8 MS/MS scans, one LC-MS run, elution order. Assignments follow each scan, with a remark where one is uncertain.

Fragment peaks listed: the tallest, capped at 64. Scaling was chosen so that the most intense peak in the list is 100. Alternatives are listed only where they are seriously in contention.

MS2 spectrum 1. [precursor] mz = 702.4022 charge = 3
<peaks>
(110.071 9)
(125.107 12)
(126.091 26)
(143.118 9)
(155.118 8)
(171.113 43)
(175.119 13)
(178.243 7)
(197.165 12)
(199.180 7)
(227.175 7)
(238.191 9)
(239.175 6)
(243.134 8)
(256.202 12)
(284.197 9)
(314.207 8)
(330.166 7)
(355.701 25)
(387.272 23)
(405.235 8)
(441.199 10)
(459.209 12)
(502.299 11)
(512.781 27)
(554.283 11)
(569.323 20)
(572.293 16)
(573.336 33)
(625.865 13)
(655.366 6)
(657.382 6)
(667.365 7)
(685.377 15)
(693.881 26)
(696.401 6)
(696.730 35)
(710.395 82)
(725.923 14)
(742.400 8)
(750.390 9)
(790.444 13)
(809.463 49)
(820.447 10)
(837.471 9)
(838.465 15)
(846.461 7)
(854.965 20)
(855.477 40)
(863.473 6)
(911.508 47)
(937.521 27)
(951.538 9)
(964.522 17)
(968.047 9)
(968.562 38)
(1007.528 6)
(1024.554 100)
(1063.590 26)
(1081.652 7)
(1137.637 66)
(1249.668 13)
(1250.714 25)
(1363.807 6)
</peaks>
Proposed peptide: [+42.0106]-KILEESLIISQVHADLVR - 90%
Bond coverage: 16 of 17
Matched peaks:
<peaks>
(110.071 9) [imm H]
(125.107 12) [?]
(126.091 26) [?]
(143.118 9) [a1]
(155.118 8) [?]
(171.113 43) [b1]
(175.119 13) [y1]
(178.243 7) [?]
(197.165 12) [?]
(199.180 7) [int. IL-CO]
(227.175 7) [int. IL]
(238.191 9) [?]
(239.175 6) [?]
(243.134 8) [int. LE]
(256.202 12) [a2]
(284.197 9) [b2]
(314.207 8) [int. SLI]
(330.166 7) [int. ESL]
(355.701 25) [y6++]
(387.272 23) [y3]
(405.235 8) [y7++]
(441.199 10) [?]
(459.209 12) [int. LEES]
(502.299 11) [y4]
(512.781 27) [y9++]
(554.283 11) [?]
(569.323 20) [y10++]
(572.293 16) [?]
(573.336 33) [y5]
(625.865 13) [y11++]
(655.366 6) [b5]
(657.382 6) [?]
(667.365 7) [?]
(685.377 15) [?]
(693.881 26) [?]
(696.401 6) [prec-H2O+++]
(696.730 35) [prec-NH3+++]
(710.395 82) [y6]
(725.923 14) [y13++]
(742.400 8) [b6]
(750.390 9) [?]
(790.444 13) [y14++]
(809.463 49) [y7]
(820.447 10) [?]
(837.471 9) [b7-H2O]
(838.465 15) [?]
(846.461 7) [?]
(854.965 20) [y15++]
(855.477 40) [b7]
(863.473 6) [?]
(911.508 47) [y16++]
(937.521 27) [y8]
(951.538 9) [b8-NH3]
(964.522 17) [?]
(968.047 9) [y17++]
(968.562 38) [b8]
(1007.528 6) [y9-NH3]
(1024.554 100) [y9]
(1063.590 26) [?]
(1081.652 7) [b9]
(1137.637 66) [y10]
(1249.668 13) [?]
(1250.714 25) [y11]
(1363.807 6) [y12]
</peaks>

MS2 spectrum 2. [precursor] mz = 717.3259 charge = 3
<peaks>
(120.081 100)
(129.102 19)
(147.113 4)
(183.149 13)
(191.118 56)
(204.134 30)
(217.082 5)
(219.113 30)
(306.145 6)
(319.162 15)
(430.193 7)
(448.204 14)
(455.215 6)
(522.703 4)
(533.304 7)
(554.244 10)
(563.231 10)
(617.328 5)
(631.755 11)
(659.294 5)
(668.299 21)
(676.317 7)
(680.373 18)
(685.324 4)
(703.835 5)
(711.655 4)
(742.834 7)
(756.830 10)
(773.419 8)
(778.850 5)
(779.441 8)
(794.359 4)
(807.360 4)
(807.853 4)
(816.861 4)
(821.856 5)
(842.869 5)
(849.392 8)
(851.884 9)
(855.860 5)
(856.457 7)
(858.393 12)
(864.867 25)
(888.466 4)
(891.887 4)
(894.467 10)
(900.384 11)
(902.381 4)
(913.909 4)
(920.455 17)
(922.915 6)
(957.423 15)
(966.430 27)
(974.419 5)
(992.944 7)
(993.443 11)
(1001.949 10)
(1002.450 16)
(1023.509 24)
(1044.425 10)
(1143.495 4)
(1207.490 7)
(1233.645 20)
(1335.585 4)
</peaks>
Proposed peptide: AMTTYEKGIGDEYKDEN[+0.9840]GK - 80%
Matched peaks:
<peaks>
(120.081 100) [?]
(129.102 19) [y1-H2O]
(147.113 4) [y1]
(183.149 13) [?]
(191.118 56) [?]
(204.134 30) [y2]
(217.082 5) [?]
(219.113 30) [?]
(306.145 6) [?]
(319.162 15) [y3]
(430.193 7) [y4-H2O]
(448.204 14) [y4]
(455.215 6) [?]
(522.703 4) [?]
(533.304 7) [?]
(554.244 10) [?]
(563.231 10) [y5]
(617.328 5) [?]
(631.755 11) [?]
(659.294 5) [?]
(668.299 21) [?]
(676.317 7) [?]
(680.373 18) [?]
(685.324 4) [?]
(703.835 5) [?]
(711.655 4) [prec-NH3+++]
(742.834 7) [?]
(756.830 10) [?]
(773.419 8) [?]
(778.850 5) [?]
(779.441 8) [?]
(794.359 4) [?]
(807.360 4) [?]
(807.853 4) [?]
(816.861 4) [?]
(821.856 5) [?]
(842.869 5) [?]
(849.392 8) [?]
(851.884 9) [b15++]
(855.860 5) [?]
(856.457 7) [?]
(858.393 12) [?]
(864.867 25) [?]
(888.466 4) [?]
(891.887 4) [?]
(894.467 10) [?]
(900.384 11) [?]
(902.381 4) [?]
(913.909 4) [?]
(920.455 17) [?]
(922.915 6) [?]
(957.423 15) [?]
(966.430 27) [?]
(974.419 5) [?]
(992.944 7) [?]
(993.443 11) [?]
(1001.949 10) [?]
(1002.450 16) [?]
(1023.509 24) [?]
(1044.425 10) [?]
(1143.495 4) [?]
(1207.490 7) [?]
(1233.645 20) [?]
(1335.585 4) [?]
</peaks>

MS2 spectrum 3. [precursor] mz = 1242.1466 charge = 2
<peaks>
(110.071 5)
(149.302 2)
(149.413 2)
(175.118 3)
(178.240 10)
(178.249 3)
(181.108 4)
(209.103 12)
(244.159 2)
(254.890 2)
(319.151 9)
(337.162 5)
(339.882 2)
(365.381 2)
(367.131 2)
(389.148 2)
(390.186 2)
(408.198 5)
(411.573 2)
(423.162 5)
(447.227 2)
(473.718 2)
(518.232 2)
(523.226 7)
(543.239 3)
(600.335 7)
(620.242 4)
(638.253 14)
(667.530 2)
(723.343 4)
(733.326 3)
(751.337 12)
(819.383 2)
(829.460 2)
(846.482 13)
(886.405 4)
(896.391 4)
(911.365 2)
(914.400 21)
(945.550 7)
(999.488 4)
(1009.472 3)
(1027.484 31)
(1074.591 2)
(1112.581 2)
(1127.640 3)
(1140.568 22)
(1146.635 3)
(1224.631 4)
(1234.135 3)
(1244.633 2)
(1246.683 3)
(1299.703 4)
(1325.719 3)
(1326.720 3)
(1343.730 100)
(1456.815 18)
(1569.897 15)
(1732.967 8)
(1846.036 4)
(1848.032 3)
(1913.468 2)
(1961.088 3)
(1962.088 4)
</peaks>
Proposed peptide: HAQADDLYLIPTAEVPVTNIFR - 99%
Bond coverage: 14 of 21
Matched peaks:
<peaks>
(110.071 5) [imm H]
(149.302 2) [?]
(149.413 2) [?]
(175.118 3) [y1]
(178.240 10) [?]
(178.249 3) [?]
(181.108 4) [a2]
(209.103 12) [b2]
(244.159 2) [?]
(254.890 2) [?]
(319.151 9) [b3-H2O]
(337.162 5) [b3]
(339.882 2) [?]
(365.381 2) [?]
(367.131 2) [?]
(389.148 2) [?]
(390.186 2) [b4-H2O]
(408.198 5) [b4]
(411.573 2) [?]
(423.162 5) [?]
(447.227 2) [?]
(473.718 2) [?]
(518.232 2) [?]
(523.226 7) [b5]
(543.239 3) [?]
(600.335 7) [?]
(620.242 4) [b6-H2O]
(638.253 14) [b6]
(667.530 2) [?]
(723.343 4) [a7]
(733.326 3) [b7-H2O]
(751.337 12) [b7]
(819.383 2) [?]
(829.460 2) [y7-NH3]
(846.482 13) [y7]
(886.405 4) [a8]
(896.391 4) [b8-H2O]
(911.365 2) [?]
(914.400 21) [b8]
(945.550 7) [y8]
(999.488 4) [a9]
(1009.472 3) [b9-H2O]
(1027.484 31) [b9]
(1074.591 2) [y9]
(1112.581 2) [?]
(1127.640 3) [?]
(1140.568 22) [b10]
(1146.635 3) [?]
(1224.631 4) [?]
(1234.135 3) [?]
(1244.633 2) [?]
(1246.683 3) [y11]
(1299.703 4) [?]
(1325.719 3) [y12-H2O]
(1326.720 3) [y12-H2O isotope]
(1343.730 100) [y12]
(1456.815 18) [y13]
(1569.897 15) [y14]
(1732.967 8) [y15]
(1846.036 4) [y16]
(1848.032 3) [?]
(1913.468 2) [?]
(1961.088 3) [y17]
(1962.088 4) [y17 isotope]
</peaks>

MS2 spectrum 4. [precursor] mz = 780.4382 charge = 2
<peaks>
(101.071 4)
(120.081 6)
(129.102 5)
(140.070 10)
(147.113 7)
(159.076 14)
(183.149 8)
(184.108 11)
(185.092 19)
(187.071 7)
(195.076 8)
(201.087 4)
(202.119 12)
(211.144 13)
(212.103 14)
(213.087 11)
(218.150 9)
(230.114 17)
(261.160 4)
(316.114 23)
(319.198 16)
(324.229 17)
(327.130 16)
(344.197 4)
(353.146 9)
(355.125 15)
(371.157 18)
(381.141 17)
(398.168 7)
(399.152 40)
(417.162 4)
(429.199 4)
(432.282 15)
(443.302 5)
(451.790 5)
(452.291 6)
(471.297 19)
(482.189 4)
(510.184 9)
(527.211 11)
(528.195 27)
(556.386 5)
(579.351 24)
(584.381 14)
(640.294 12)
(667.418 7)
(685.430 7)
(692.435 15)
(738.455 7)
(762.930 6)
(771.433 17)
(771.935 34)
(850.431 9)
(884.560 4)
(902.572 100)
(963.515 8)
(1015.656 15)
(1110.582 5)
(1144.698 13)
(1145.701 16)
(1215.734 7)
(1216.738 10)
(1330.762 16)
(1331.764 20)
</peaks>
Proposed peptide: QTN[+0.9840]AEIPIIFLTAK - 98%
Bond coverage: 11 of 13
Matched peaks:
<peaks>
(101.071 4) [a1]
(120.081 6) [imm F]
(129.102 5) [y1-H2O]
(140.070 10) [?]
(147.113 7) [y1]
(159.076 14) [int. N[+0.9840]A-CO]
(183.149 8) [int. IP-CO]
(184.108 11) [?]
(185.092 19) [?]
(187.071 7) [int. N[+0.9840]A]
(195.076 8) [?]
(201.087 4) [int. AE]
(202.119 12) [a2]
(211.144 13) [int. IP]
(212.103 14) [b2-H2O]
(213.087 11) [b2-NH3]
(218.150 9) [y2]
(230.114 17) [b2]
(261.160 4) [int. IF]
(316.114 23) [int. N[+0.9840]AE]
(319.198 16) [y3]
(324.229 17) [int. IPI]
(327.130 16) [b3-H2O]
(344.197 4) [?]
(353.146 9) [?]
(355.125 15) [?]
(371.157 18) [?]
(381.141 17) [?]
(398.168 7) [b4-H2O]
(399.152 40) [b4-NH3]
(417.162 4) [int. TN[+0.9840]AE]
(429.199 4) [int. N[+0.9840]AEI]
(432.282 15) [y4]
(443.302 5) [?]
(451.790 5) [y8++]
(452.291 6) [y8++ isotope]
(471.297 19) [int. PIIF]
(482.189 4) [?]
(510.184 9) [?]
(527.211 11) [b5-H2O]
(528.195 27) [b5-NH3]
(556.386 5) [?]
(579.351 24) [y5]
(584.381 14) [int. PIIFL]
(640.294 12) [b6-H2O]
(667.418 7) [?]
(685.430 7) [int. PIIFLT]
(692.435 15) [y6]
(738.455 7) [?]
(762.930 6) [?]
(771.433 17) [prec-H2O++]
(771.935 34) [?]
(850.431 9) [b8-H2O]
(884.560 4) [y8-H2O]
(902.572 100) [y8]
(963.515 8) [b9-H2O]
(1015.656 15) [y9]
(1110.582 5) [b10-H2O]
(1144.698 13) [y10]
(1145.701 16) [y10 isotope]
(1215.734 7) [y11]
(1216.738 10) [y11 isotope]
(1330.762 16) [y12]
(1331.764 20) [y12 isotope]
</peaks>

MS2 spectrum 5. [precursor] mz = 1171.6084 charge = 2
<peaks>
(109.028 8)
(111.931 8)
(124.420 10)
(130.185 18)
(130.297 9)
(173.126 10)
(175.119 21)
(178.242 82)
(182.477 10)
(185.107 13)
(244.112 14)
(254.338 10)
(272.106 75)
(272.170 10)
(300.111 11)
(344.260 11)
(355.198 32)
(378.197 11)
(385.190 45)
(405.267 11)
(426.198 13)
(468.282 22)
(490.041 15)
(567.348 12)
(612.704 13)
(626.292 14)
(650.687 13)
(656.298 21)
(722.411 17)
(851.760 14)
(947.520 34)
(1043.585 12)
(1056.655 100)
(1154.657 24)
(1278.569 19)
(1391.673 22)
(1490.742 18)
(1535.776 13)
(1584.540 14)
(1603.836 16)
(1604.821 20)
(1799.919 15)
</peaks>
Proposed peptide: [+26.0157]-MNLPSGLLVDTNNPQAEVLYK - 40%
Matched peaks:
<peaks>
(109.028 8) [?]
(111.931 8) [?]
(124.420 10) [?]
(130.185 18) [?]
(130.297 9) [?]
(173.126 10) [?]
(175.119 21) [?]
(178.242 82) [?]
(182.477 10) [?]
(185.107 13) [?]
(244.112 14) [a2]
(254.338 10) [?]
(272.106 75) [b2]
(272.170 10) [?]
(300.111 11) [?]
(344.260 11) [?]
(355.198 32) [int. LPSG]
(378.197 11) [?]
(385.190 45) [b3]
(405.267 11) [?]
(426.198 13) [int. PQAE]
(468.282 22) [int. PSGLL]
(490.041 15) [?]
(567.348 12) [int. PSGLLV]
(612.704 13) [?]
(626.292 14) [b6]
(650.687 13) [?]
(656.298 21) [?]
(722.411 17) [y6]
(851.760 14) [?]
(947.520 34) [y8]
(1043.585 12) [?]
(1056.655 100) [?]
(1154.657 24) [?]
(1278.569 19) [?]
(1391.673 22) [y12]
(1490.742 18) [y13]
(1535.776 13) [?]
(1584.540 14) [?]
(1603.836 16) [y14]
(1604.821 20) [?]
(1799.919 15) [?]
</peaks>

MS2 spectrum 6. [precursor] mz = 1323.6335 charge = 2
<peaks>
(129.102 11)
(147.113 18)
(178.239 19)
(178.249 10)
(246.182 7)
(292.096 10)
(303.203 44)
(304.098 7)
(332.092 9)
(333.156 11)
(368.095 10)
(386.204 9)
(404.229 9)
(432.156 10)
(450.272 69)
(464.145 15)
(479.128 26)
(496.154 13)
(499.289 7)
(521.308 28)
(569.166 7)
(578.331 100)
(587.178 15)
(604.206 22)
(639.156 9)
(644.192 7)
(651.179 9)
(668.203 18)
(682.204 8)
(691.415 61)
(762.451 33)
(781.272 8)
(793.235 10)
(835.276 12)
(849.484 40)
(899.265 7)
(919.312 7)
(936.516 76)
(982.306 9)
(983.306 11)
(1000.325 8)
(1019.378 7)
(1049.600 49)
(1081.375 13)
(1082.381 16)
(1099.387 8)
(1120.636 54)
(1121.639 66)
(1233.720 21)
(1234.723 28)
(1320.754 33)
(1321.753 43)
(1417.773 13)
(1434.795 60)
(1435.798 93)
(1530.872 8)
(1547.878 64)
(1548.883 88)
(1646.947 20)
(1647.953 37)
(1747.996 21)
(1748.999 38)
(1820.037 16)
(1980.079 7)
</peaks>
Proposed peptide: GDQM[+31.9898]GM[+15.9949]C[+57.0215]ATVINSLALSSALGAFGVK - 85%
Bond coverage: 20 of 25
Matched peaks:
<peaks>
(129.102 11) [y1-H2O]
(147.113 18) [y1]
(178.239 19) [?]
(178.249 10) [?]
(246.182 7) [y2]
(292.096 10) [int. QM[+31.9898]]
(303.203 44) [y3]
(304.098 7) [?]
(332.092 9) [?]
(333.156 11) [int. GAFG]
(368.095 10) [int. M[+31.9898]GM[+15.9949]]
(386.204 9) [int. NSLA]
(404.229 9) [?]
(432.156 10) [?]
(450.272 69) [y4]
(464.145 15) [b4]
(479.128 26) [?]
(496.154 13) [int. QM[+31.9898]GM[+15.9949]]
(499.289 7) [?]
(521.308 28) [y5]
(569.166 7) [?]
(578.331 100) [y6]
(587.178 15) [?]
(604.206 22) [b6-CH4SO]
(639.156 9) [?]
(644.192 7) [?]
(651.179 9) [b6-NH3]
(668.203 18) [b6]
(682.204 8) [?]
(691.415 61) [y7]
(762.451 33) [y8]
(781.272 8) [?]
(793.235 10) [?]
(835.276 12) [b8-CH4SO]
(849.484 40) [y9]
(899.265 7) [b8]
(919.312 7) [?]
(936.516 76) [y10]
(982.306 9) [b9-H2O]
(983.306 11) [?]
(1000.325 8) [b9]
(1019.378 7) [?]
(1049.600 49) [y11]
(1081.375 13) [b10-H2O]
(1082.381 16) [b10-H2O isotope]
(1099.387 8) [b10]
(1120.636 54) [y12]
(1121.639 66) [y12 isotope]
(1233.720 21) [y13]
(1234.723 28) [y13 isotope]
(1320.754 33) [y14]
(1321.753 43) [y14 isotope]
(1417.773 13) [y15-NH3]
(1434.795 60) [y15]
(1435.798 93) [y15 isotope]
(1530.872 8) [?]
(1547.878 64) [y16]
(1548.883 88) [y16 isotope]
(1646.947 20) [y17]
(1647.953 37) [y17 isotope]
(1747.996 21) [y18]
(1748.999 38) [y18 isotope]
(1820.037 16) [?]
(1980.079 7) [?]
</peaks>

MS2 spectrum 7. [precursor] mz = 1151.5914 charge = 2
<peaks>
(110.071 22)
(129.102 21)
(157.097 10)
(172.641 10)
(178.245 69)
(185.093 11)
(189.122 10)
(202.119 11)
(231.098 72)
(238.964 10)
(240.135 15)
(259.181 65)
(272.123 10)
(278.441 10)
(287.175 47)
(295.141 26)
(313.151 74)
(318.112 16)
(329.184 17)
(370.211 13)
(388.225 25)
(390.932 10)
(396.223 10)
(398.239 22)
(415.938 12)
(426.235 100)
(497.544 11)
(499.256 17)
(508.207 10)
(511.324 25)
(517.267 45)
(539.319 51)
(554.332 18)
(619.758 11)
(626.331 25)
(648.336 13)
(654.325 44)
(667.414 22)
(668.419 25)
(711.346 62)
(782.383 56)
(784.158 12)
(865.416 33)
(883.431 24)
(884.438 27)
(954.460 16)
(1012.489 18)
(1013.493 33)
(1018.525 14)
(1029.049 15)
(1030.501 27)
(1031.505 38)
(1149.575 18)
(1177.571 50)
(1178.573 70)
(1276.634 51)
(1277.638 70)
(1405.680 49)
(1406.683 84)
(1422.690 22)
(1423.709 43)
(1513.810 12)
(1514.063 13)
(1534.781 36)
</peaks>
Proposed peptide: [+26.0157]-FLTEHGATFFVEKPSQLLPD - 90%
Bond coverage: 12 of 19
Matched peaks:
<peaks>
(110.071 22) [imm H]
(129.102 21) [?]
(157.097 10) [?]
(172.641 10) [?]
(178.245 69) [?]
(185.093 11) [?]
(189.122 10) [?]
(202.119 11) [?]
(231.098 72) [y2]
(238.964 10) [?]
(240.135 15) [?]
(259.181 65) [a2]
(272.123 10) [?]
(278.441 10) [?]
(287.175 47) [b2]
(295.141 26) [int. PSQ-H2O]
(313.151 74) [int. PSQ]
(318.112 16) [?]
(329.184 17) [int. SQL]
(370.211 13) [b3-H2O]
(388.225 25) [b3]
(390.932 10) [?]
(396.223 10) [?]
(398.239 22) [?]
(415.938 12) [?]
(426.235 100) [int. PSQL]
(497.544 11) [?]
(499.256 17) [b4-H2O]
(508.207 10) [?]
(511.324 25) [?]
(517.267 45) [b4]
(539.319 51) [int. PSQLL]
(554.332 18) [?]
(619.758 11) [?]
(626.331 25) [a5]
(648.336 13) [?]
(654.325 44) [b5]
(667.414 22) [?]
(668.419 25) [?]
(711.346 62) [b6]
(782.383 56) [b7]
(784.158 12) [?]
(865.416 33) [b8-H2O]
(883.431 24) [b8]
(884.438 27) [?]
(954.460 16) [?]
(1012.489 18) [b9-H2O]
(1013.493 33) [?]
(1018.525 14) [?]
(1029.049 15) [?]
(1030.501 27) [b9]
(1031.505 38) [?]
(1149.575 18) [a10]
(1177.571 50) [b10]
(1178.573 70) [b10 isotope]
(1276.634 51) [b11]
(1277.638 70) [b11 isotope]
(1405.680 49) [b12]
(1406.683 84) [b12 isotope]
(1422.690 22) [?]
(1423.709 43) [?]
(1513.810 12) [?]
(1514.063 13) [?]
(1534.781 36) [?]
</peaks>

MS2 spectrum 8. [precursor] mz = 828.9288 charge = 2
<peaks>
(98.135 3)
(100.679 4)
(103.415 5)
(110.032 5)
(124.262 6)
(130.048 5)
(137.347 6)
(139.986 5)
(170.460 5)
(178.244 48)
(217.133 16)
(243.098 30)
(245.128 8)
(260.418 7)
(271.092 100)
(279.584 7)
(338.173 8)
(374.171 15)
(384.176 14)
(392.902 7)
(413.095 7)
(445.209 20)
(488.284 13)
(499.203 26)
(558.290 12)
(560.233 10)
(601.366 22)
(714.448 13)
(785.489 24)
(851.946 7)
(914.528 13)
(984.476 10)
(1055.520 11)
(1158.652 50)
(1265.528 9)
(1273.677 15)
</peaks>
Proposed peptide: [+26.0157]-EDIDPFEAIIQNVK - 90%
Bond coverage: 8 of 13
Matched peaks:
<peaks>
(98.135 3) [?]
(100.679 4) [?]
(103.415 5) [?]
(110.032 5) [?]
(124.262 6) [?]
(130.048 5) [?]
(137.347 6) [?]
(139.986 5) [?]
(170.460 5) [?]
(178.244 48) [?]
(217.133 16) [int. PF-CO]
(243.098 30) [a2]
(245.128 8) [int. PF]
(260.418 7) [?]
(271.092 100) [b2]
(279.584 7) [?]
(338.173 8) [?]
(374.171 15) [int. PFE]
(384.176 14) [b3]
(392.902 7) [?]
(413.095 7) [?]
(445.209 20) [int. PFEA]
(488.284 13) [y4]
(499.203 26) [b4]
(558.290 12) [int. PFEAI]
(560.233 10) [?]
(601.366 22) [y5]
(714.448 13) [y6]
(785.489 24) [y7]
(851.946 7) [?]
(914.528 13) [y8]
(984.476 10) [?]
(1055.520 11) [?]
(1158.652 50) [y10]
(1265.528 9) [?]
(1273.677 15) [y11]
</peaks>

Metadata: The biological source of the sample is Prevotella intermedia ATCC 25611 = DSM 20706. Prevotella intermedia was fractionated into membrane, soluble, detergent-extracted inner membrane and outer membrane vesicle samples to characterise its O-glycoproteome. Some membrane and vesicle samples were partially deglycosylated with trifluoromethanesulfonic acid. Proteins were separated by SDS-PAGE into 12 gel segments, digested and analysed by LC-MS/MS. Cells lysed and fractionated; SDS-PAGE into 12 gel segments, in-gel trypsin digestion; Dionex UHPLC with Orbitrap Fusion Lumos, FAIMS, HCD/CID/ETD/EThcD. Conditions of this sample: strain: ATCC 25611. The protease here was trypsin. The mass spectrometer used was Orbitrap Fusion Lumos, with HCD as the fragmentation method.